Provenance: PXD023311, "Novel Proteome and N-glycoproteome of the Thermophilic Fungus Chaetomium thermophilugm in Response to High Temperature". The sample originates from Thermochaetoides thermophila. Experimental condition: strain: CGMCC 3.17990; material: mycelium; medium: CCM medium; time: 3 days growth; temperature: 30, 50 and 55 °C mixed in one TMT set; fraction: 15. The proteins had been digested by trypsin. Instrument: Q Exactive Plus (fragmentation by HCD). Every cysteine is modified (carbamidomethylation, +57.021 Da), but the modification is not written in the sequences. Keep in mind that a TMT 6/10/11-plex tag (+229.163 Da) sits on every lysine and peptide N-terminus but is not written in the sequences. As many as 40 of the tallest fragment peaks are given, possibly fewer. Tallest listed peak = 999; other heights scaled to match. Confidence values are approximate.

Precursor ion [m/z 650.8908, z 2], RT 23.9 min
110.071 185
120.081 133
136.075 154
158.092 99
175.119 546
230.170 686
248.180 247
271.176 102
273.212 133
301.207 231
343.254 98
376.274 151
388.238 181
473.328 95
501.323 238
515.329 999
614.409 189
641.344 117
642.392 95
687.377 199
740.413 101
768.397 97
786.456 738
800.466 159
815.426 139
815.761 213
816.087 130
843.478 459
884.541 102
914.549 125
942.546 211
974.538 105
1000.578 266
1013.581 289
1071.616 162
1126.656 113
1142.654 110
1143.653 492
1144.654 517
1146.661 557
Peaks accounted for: 515.329 = y(5), 786.456 = b(6), 230.170 = intact tag, 175.119 = y(1), 843.478 = b(7), 1013.581 = b(9), 1000.578 = y(10), 501.323 = b(3), 301.207 = b(1), 942.546 = b(8), 687.377 = y(7), 614.409 = b(4), 388.238 = b(2), 800.466 = y(8), 273.212 = a(1), 914.549 = a(8), 1126.656 = b(10), 271.176 = y(2)-NH3, 158.092 = y(1)-NH3, 473.328 = a(3)
Peptide: ASLLGDGVALR
Confidence: 99%
Calculated monoisotopic mass: 1299.7713 Da | Error: -3.3 ppm | Bond coverage: 9 of 10 | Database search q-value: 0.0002